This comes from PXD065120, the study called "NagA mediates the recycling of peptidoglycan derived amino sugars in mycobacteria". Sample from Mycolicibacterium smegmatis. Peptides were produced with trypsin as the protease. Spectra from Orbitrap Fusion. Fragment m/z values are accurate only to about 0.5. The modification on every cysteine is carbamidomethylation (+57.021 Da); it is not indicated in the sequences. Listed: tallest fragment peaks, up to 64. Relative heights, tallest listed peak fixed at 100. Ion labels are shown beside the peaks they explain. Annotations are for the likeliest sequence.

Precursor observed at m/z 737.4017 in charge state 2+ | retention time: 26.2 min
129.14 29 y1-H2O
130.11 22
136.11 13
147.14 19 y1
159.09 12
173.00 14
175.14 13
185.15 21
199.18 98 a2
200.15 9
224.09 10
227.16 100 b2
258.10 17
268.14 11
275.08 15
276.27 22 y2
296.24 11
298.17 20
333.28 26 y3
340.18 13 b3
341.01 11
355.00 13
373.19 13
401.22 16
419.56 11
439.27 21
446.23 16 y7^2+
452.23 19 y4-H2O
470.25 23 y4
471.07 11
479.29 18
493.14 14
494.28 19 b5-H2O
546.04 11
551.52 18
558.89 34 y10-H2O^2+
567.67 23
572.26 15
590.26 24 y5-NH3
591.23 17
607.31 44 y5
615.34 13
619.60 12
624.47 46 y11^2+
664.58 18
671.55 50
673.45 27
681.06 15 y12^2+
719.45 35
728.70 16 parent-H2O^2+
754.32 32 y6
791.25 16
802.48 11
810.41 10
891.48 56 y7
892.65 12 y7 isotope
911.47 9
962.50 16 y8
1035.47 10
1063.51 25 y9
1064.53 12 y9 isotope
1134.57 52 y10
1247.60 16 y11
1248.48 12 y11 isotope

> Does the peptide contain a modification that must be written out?
No, none.

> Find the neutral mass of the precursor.
1472.789 Da, calculated as (m/z − 1.00728) × 2.

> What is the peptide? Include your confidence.
- LIIATAHFHHGEK - 99%

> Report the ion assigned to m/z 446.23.
That peak, m/z 446.23, is y7^2+: the last 7 residues (HFHHGEK), charge 2+.

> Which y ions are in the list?
y1, y2, y3, y4, y5, y6, y7, y8, y9, y10, y11 and y12.

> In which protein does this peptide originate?
Universal stress protein family protein, putative (MSMEG_3308, A0QXH9), residues 35 to 47.

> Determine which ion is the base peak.
The signal at m/z 227.16 is annotated b2: the first 2 residues (LI), charge 1+.